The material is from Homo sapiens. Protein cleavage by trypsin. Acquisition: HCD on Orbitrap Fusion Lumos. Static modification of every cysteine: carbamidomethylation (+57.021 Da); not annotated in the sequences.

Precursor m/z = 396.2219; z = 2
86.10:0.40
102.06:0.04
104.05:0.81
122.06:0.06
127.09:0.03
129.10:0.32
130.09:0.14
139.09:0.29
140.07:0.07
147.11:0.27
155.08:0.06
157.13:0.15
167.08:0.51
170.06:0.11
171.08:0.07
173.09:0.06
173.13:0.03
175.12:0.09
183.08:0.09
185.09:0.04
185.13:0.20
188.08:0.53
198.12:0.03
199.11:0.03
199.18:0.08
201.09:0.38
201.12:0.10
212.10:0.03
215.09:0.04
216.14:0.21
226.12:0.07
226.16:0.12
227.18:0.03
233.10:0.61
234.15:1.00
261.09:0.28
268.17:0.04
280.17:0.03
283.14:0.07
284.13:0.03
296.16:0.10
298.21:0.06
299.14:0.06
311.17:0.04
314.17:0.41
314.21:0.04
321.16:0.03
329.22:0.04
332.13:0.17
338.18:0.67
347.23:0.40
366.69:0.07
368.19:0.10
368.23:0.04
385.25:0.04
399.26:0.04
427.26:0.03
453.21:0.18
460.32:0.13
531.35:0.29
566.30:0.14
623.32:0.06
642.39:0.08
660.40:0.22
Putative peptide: MEALISK
Estimated confidence: confident, 99%
Runners-up: none
Modified residues: none | Formula: C34H62N8O11S | Calculated monoisotopic mass: 790.4259 Da | Precursor error: +4.3 ppm | Intensity explained: 65% | Backbone bonds with an ion: 6 of 6 | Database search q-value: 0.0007 | Species: Homo sapiens | Stretches of unproven order: none
Interpreted peaks:
234.15 y2
104.05 immonium M
233.10 a2
314.17 int EAL
347.23 y3
86.10 immonium L/I
201.09 int EA
129.10 y1-H2O
531.35 y5
261.09 b2
147.11 y1
660.40 y6
216.14 y2-H2O
185.13 int AL
332.13 b3
157.13 int AL-CO
130.09 y1-NH3
460.32 y4
296.16 int EAL-H2O
201.12 int IS
183.08 int EA-H2O
199.18 int LI-CO
642.39 y6-H2O
298.21 int ALI
173.09 int EA-CO
385.25 int ALIS
102.06 immonium E
329.22 y3-H2O
314.21 int LIS
427.26 int EALI
173.13 int IS-CO
227.18 int LI